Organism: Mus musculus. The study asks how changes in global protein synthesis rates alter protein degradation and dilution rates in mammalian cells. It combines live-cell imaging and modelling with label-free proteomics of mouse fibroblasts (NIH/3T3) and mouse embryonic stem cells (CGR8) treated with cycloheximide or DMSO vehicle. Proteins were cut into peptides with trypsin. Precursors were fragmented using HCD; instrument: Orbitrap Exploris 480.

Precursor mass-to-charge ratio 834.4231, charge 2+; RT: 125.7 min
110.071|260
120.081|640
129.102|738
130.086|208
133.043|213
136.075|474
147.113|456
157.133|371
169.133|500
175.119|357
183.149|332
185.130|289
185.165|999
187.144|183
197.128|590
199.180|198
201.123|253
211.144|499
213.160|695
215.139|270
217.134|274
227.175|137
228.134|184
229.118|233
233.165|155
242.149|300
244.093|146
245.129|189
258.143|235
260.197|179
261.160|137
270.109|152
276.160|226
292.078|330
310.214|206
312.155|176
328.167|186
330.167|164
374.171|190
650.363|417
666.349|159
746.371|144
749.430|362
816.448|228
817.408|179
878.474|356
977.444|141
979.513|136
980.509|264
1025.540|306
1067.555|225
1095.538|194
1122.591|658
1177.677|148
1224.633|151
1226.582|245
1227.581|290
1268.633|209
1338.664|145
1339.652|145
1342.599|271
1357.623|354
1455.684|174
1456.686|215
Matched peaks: 147.113 = y1 +K, 260.197 = y2 +L, 980.509 = y8, 1227.581 = y10 +C(cam)S, 1342.599 = y11 +D, 1455.684 = y12 +I, 213.160 = b2 +LV, 129.102 = y1-H2O, 130.086 = y1-NH3, 185.165 = a2, 120.081 = imm F, 133.043 = imm C(cam), 1456.686 = y12 M+1
Likeliest peptide: LVIDC(cam)SFDDLMVLK, probability 99%
Modifications: carbamidomethylation on C5
Molecular formula: C74H122N16O23S2
Calculated mass: 1666.8310 Da
Explained intensity: 29%
Cleavages seen: 6 of 13
Taxon: Mus musculus
Order taken from the database: L1-V2, C5-S6, F7-V12